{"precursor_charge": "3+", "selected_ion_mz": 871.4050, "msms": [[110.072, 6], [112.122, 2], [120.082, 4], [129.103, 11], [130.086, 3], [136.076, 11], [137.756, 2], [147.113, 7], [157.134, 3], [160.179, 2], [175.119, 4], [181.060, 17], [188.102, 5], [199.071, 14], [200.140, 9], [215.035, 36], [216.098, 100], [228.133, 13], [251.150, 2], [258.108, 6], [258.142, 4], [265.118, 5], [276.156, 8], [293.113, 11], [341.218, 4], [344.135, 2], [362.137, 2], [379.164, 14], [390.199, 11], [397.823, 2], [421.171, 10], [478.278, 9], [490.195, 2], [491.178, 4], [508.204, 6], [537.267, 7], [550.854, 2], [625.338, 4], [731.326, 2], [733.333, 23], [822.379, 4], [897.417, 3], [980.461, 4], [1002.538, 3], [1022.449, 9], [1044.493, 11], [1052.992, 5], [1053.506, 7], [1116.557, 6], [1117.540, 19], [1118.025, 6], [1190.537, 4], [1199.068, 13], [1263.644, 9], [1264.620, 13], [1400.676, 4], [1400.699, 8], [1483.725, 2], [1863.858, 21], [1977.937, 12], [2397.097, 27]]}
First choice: unknown
Observed mass: 2611.193 Da

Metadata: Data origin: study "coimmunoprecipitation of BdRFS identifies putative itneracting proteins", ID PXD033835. Biological source: Brachypodium distachyon. Conditions of this sample: material: leaf; health: healthy; extract: co-immunoprecipitation eluate, in-gel trypsin digest. The peptides result from digestion with trypsin. Source instrument: Q Exactive HF. Fragments with a clear isotope pattern were recalculated as singly charged ions.